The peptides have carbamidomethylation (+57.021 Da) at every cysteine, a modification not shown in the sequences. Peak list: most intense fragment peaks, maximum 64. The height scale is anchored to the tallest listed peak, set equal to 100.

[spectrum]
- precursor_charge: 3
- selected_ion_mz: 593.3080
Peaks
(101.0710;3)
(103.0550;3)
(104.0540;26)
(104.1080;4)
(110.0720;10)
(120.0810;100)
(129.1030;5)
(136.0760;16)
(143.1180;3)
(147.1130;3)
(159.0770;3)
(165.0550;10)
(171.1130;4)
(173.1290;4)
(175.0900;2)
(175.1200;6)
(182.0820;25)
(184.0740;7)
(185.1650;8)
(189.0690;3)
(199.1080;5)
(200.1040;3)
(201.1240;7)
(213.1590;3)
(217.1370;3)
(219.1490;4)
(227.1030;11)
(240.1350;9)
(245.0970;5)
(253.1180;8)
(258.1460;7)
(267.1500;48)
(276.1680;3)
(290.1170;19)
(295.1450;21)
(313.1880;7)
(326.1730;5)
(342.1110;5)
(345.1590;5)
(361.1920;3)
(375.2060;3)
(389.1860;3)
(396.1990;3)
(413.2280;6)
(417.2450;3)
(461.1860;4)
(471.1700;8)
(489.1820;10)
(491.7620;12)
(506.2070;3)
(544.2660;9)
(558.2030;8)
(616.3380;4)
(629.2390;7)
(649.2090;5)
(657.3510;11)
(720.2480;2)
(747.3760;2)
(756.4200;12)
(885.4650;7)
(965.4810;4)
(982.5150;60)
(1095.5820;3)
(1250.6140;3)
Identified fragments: 175.12 = y1, 276.17 = y2, 413.23 = y3, 544.27 = y4, 657.35 = y5, 756.42 = y6, 885.47 = y7, 982.52 = y8, 491.76 = y8^2, 295.15 = b2, 396.20 = y3-NH3, 965.48 = y8-NH3, 267.15 = a2, 159.08 = internal TG, 173.13 = internal VT-CO, 185.17 = internal VL-CO, 189.07 = internal GM, 199.11 = internal PE-CO, 201.12 = internal VT, 213.16 = internal VL, 227.10 = internal PE, 240.14 = internal VTG-H2O, 258.15 = internal VTG, 290.12 = internal TGM, 326.17 = internal PEV, 389.19 = internal VTGM, 104.05 = M immonium, 110.07 = H immonium, 120.08 = F immonium
Putative IDs:
* FFVTGMIPEVLMHTR - 99%
Modified residues: none
Backbone bonds with an ion: 9 of 14
Protein: sphingolipid C(9)-methyltransferase (NCU07859, Q7SBV0)
Protein positions: 186-200
Organism: Neurospora crassa
Stretches of unproven order: V3-I7

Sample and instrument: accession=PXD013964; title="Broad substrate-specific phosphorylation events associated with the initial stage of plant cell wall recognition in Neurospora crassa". This sample is of Neurospora crassa origin. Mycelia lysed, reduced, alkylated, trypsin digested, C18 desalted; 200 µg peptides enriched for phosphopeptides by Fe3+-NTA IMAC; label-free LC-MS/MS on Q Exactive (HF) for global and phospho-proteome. Conditions of this sample: strain: FGSC 2489; genotype: wild type; medium: Vogel's salts, pre-grown on 2% sucrose; treatment: cellobiose; dose: 0.5%; time: 2 minute. For digestion, trypsin was used.